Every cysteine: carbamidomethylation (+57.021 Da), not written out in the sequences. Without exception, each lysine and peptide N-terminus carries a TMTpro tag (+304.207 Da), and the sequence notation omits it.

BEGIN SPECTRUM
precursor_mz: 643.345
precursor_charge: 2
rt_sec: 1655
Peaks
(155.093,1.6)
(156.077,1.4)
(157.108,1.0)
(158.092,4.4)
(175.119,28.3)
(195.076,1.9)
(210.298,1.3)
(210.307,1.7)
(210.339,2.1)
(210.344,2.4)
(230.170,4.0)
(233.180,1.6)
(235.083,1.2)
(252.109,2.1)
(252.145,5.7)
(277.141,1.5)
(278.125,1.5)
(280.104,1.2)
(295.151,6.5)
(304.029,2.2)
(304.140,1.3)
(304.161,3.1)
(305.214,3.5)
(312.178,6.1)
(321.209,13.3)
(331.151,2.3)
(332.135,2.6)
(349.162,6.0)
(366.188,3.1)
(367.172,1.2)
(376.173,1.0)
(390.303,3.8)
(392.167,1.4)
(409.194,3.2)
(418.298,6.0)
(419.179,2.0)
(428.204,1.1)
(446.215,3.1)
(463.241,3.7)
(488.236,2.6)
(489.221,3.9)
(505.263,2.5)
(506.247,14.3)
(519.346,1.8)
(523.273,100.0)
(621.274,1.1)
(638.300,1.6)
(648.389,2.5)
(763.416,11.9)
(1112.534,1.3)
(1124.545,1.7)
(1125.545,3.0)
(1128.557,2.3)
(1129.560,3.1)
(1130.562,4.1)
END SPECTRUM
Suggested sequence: LTEDPNHR (0.99)
PTMs: only the fixed ones; Molecular formula: C48[13C]7H89N15[15N]2O18; Theoretical neutral mass: 1284.6747 Da; Share of listed intensity explained: 69%; Bonds covered: 6 of 7; From protein: Choline dehydrogenase, mitochondrial (Chdh, Q6UPE0); Protein positions: 64-71
Peak annotations:
ion	m/z
y1-H2O	157.11
y1-NH3	158.09
y1	175.12
int NH	252.11
y2-NH3	295.15
intact tag	305.21
y2	312.18
int PNH	349.16
a1	390.30
y3-NH3	409.19
b1	418.30
y4-H2O	505.26
y4-NH3	506.25
b2	519.35
y4	523.27
y5-NH3	621.27
y5	638.30
b3	648.39
b4	763.42

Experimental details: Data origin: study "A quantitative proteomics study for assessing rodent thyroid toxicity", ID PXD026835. Organism: Rattus norvegicus. Experimental condition: strain: Wistar (RjHan:WI), male; material: liver; fraction: 2. The digest was prepared with trypsin. The fragmentation method was HCD, and the measurements were made on Q Exactive HF.